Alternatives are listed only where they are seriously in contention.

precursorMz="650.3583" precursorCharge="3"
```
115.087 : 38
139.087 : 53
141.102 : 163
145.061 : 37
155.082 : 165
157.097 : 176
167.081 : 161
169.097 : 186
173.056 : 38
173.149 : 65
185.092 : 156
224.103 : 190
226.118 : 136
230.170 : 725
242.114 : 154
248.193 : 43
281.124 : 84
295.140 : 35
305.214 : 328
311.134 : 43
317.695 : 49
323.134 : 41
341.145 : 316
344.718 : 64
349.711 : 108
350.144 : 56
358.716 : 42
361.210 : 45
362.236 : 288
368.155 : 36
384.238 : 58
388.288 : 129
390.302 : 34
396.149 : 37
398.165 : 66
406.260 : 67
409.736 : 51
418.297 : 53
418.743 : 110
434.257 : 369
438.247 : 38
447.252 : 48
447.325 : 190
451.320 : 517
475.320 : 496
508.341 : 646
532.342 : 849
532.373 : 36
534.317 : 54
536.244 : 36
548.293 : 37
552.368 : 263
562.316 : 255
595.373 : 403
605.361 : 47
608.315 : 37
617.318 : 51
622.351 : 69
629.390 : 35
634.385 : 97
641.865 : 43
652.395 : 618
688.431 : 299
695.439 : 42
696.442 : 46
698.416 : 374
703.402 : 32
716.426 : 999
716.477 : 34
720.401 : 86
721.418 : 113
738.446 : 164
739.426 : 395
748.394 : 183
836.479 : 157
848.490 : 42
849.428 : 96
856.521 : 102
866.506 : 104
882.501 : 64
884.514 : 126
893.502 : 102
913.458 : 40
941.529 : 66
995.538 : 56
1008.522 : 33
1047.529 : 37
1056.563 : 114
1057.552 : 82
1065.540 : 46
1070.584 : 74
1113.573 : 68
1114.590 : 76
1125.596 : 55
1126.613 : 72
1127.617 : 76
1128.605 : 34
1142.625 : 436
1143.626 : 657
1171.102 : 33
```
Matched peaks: 451.320 = y1+ +K(tmtpro), 508.341 = y2+ +G, 595.373 = y3+ +S, 652.395 = y4+ +G, 739.426 = y5+ +S, 836.479 = y6+ +P, 418.743 = y6++, 893.502 = y7+ +G, 447.252 = y7++, 1008.522 = y8+ +D, 1065.540 = y9+ +G, 617.318 = y11++ +PA, 362.236 = b1+ +(tmtpro)-G, 475.320 = b2+ +L, 532.342 = b3+ +G, 629.390 = b4+ +P, 716.426 = b5+ +S, 884.514 = b7+ +PA, 941.529 = b8+ +G, 1056.563 = b9+ +D, 634.385 = y4-H2O+, 317.695 = y4-H2O++, 721.418 = y5-H2O+, 361.210 = y5-H2O++, 409.736 = y6-H2O++, 438.247 = y7-H2O++, 1047.529 = y9-H2O+, 608.315 = y11-H2O++, 698.416 = b5-H2O+, 866.506 = b7-H2O+, 447.325 = a2+, 688.431 = a5+, 856.521 = a7+, 141.102 = internal PA-CO, 145.061 = internal SG, 155.082 = internal GP, 157.097 = internal PS-CO, 167.081 = internal PS-H2O, 169.097 = internal PA, 173.056 = internal GD, 185.092 = internal PS, 224.103 = internal GPS-H2O, 226.118 = internal PAG, 242.114 = internal GPS, 341.145 = internal PAGD, 398.165 = internal PAGDG, 305.214 = intact tag
Shortlist:
1. (tmtpro)-GLGPSPAGDGPSGSGK(tmtpro): almost certain, 99%
PTMs: a TMTpro tag on the N-terminus and a TMTpro tag on K16; Elemental formula: C71[13C]14H139N19[15N]4O28; Theoretical neutral mass: 1948.0511 Da; Bonds covered: 14 of 15; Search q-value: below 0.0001; Protein's organism: Homo sapiens; Precursor neutral mass: 1948.053 Da; Stretches of unproven order: P6-A7

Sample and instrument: The biological material was derived from Homo sapiens. Proteins were subjected to digestion with trypsin. For these measurements the instrument was Orbitrap Exploris 480 and fragmentation was done by HCD.